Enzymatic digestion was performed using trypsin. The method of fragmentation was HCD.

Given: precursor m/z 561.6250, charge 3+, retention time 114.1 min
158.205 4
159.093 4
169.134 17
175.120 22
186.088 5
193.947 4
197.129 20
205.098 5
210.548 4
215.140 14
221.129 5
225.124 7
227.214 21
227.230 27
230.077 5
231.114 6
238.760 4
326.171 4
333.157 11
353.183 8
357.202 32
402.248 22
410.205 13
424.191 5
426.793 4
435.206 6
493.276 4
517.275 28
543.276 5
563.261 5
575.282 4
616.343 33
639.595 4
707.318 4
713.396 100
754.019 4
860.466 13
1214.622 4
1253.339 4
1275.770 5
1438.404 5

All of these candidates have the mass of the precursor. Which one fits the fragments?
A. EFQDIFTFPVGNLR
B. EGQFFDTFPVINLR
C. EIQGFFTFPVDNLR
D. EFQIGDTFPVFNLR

Candidate C, EIQGFFTFPVDNLR. Per candidate, the matched b and y ions number 2 for A, 2 for B, 8 for C and 3 for D.

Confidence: 99%
Annotation: y1 = 175.120, y3 = 402.248, y4 = 517.275, y5 = 616.343, y6 = 713.396, y6(2+) = 357.202, y7 = 860.466, b5 = 575.282, b2-18 = 225.124, b3-18 = 353.183, b4-18 = 410.205, a2 = 215.140, int PV-28 = 169.134, int QG = 186.088, int PV = 197.129, int GF = 205.098, int DN = 230.077, int QGF = 333.157